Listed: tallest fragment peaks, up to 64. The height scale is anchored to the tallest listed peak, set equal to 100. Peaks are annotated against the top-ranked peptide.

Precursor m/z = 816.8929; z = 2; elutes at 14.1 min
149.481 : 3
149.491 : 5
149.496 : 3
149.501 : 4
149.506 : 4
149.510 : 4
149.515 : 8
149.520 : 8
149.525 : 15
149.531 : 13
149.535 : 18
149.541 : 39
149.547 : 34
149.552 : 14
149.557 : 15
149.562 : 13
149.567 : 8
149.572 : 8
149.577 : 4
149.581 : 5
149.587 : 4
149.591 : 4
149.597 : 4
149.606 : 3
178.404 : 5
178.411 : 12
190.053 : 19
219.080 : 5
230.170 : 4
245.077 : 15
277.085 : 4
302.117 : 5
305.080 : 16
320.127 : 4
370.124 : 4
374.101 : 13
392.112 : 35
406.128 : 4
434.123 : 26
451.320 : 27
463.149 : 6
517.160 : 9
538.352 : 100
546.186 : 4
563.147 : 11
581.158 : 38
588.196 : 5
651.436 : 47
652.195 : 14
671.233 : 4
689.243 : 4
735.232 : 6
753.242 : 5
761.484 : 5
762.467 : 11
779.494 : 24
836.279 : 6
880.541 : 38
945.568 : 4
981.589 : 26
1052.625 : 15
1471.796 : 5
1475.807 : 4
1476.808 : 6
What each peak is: y1 +K[TMTpro] at 451.32, y2 +S at 538.35, y3 +I at 651.44, y4 +Q at 779.49, y5 +T at 880.54, y6 +T at 981.59, y7 +A at 1052.63, b1 +[Acetyl]-M[Oxidation] at 190.05, b2 +D at 305.08, b3 +E at 434.12, b4 +M[Oxidation] at 581.16, b5 +A at 652.20, b6 +T at 753.24, y4-H2O at 761.48, y4-NH3 at 762.47, b3-CH4SO at 370.12, b4-CH4SO at 517.16, b4-H2O at 563.15, b5-CH4SO at 588.20, b6-CH4SO at 689.24, b6-H2O at 735.23, b7-H2O at 836.28, a2 at 277.09, a3 at 406.13, internal-M[Oxidation]A at 219.08, internal-DE at 245.08, internal-M[Oxidation]AT-H2O at 302.12, internal-M[Oxidation]AT at 320.13, internal-DEM[Oxidation]-H2O at 374.10, internal-DEM[Oxidation] at 392.11, internal-DEM[Oxidation]A at 463.15
Proposed peptide: [Acetyl]-M[Oxidation]DEM[Oxidation]ATTQISK[TMTpro] - confident
Modifications: acetylation on the N-terminus, oxidation on M1, oxidation on M4 and a TMTpro tag on K11 | Formula: C60[13C]7H114N14[15N]2O26S2 | Calculated mass: 1631.7707 Da | Error: +0.3 ppm | Intensity explained: 65% | Protein match: Plastin-3 (PLS3, P13797) | Protein positions: 1-11 | Neutral mass: 1631.771 Da

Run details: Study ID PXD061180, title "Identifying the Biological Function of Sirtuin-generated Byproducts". Organism of origin: Homo sapiens. Conditions of this sample: strain: HCT116; material: cell lysate; extract: soluble fraction after 48-58 °C heat gradient; multiplexed treatments: water control, O-acetyl-ADP-ribose, ADP-ribose, nicotinamide, NAD, AMP (1 mM each). Proteins were subjected to digestion with trypsin. Mass spectrometer Orbitrap Fusion Lumos, fragmentation HCD.